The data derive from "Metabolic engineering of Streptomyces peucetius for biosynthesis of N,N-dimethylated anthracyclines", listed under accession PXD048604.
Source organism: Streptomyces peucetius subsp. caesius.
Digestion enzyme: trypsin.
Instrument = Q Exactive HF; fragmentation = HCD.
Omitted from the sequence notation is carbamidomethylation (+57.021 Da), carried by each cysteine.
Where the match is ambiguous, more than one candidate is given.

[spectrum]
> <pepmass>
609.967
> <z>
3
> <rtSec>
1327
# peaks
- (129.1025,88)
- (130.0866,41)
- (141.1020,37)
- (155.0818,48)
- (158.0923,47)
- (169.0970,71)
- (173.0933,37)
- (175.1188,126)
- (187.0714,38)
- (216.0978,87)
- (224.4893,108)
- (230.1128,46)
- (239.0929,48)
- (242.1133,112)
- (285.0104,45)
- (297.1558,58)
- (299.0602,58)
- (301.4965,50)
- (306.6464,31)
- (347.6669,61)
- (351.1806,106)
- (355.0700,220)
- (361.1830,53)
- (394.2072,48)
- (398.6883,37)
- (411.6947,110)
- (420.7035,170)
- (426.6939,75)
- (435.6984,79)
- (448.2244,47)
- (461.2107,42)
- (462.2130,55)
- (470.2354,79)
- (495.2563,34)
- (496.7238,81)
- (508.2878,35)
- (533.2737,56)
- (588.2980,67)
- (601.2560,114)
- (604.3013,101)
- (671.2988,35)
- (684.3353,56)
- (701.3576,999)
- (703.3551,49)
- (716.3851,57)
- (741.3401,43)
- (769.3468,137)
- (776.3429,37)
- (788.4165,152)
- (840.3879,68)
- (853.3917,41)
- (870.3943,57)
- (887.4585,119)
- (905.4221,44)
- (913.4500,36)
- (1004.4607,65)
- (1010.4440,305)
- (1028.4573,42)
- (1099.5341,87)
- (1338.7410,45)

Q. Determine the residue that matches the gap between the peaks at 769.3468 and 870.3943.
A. Taking the difference yields 101.0475, in agreement with threonine (T), residue mass 101.0477.

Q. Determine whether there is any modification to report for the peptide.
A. Negative.

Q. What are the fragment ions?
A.
175.1188  y1 +R
533.2737  y4 +QTE
604.3013  y5 +A
701.3576  y6 +P
351.1806  y6++
887.4585  y8 +SV
601.2560  b5
769.3468  b7 +PA
870.3943  b8 +T
435.6984  b8++
1028.4573  b10 +AS
158.0923  y1-NH3
684.3353  y6-NH3
426.6939  b8-H2O++
462.2130  b9-H2O++
1010.4440  b10-H2O
173.0933  a2
141.1020  internal-PA-CO
169.0970  internal-PA
230.1128  internal-QT
297.1558  internal-PAQ

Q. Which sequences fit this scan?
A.
* AERDEPATASVPAQTER: 99%

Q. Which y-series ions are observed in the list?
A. y1, y4, y5, y6 and y8.

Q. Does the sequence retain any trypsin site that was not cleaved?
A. Cleavage did not occur after R3; the total is 1.